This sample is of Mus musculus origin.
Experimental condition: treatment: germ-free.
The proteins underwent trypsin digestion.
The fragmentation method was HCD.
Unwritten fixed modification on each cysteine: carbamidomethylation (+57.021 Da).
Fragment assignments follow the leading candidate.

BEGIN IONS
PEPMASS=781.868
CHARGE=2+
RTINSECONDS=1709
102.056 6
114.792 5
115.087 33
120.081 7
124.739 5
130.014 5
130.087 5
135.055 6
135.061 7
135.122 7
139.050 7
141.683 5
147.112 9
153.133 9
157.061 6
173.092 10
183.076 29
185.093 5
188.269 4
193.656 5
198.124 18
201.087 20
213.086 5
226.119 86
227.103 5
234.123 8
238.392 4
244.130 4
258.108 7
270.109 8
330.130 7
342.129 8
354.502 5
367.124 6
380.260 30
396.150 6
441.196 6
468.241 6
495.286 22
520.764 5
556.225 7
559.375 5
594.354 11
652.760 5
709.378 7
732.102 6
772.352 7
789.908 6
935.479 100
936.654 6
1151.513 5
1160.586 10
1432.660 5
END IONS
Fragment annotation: y_1 = 153.13 | y_4 = 380.26 | y_5 = 495.29 | y_6 = 594.35 | y_7 = 709.38 | y_9 = 935.48 | y_9^2 = 468.24 | y_11 = 1160.59 | b_2 = 201.09 | y_1-H2O = 135.12 | b_2-H2O = 183.08 | b_3-H2O = 270.11 | a_1 = 102.06 | a_2 = 173.09 | int DP-CO = 185.09 | int PQ-CO = 198.12 | int DP = 213.09 | int PQ = 226.12 | int PE = 227.10 | int DVD = 330.13 | int PED = 342.13 | int PEDV = 441.20 | int PEDVD = 556.23
Top hit: EASDPQPEDVDGGLK[Label:13C(6)] (99%)
Chemical formula: C58[13C]6H101N17O28; Explained intensity: 68%; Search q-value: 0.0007; Organism: Mus musculus; Precursor neutral mass: 1561.721 Da; Order not fixed by the main ion series: E1-A2, S3-D4, P5-Q6, P7-E8, G12-L14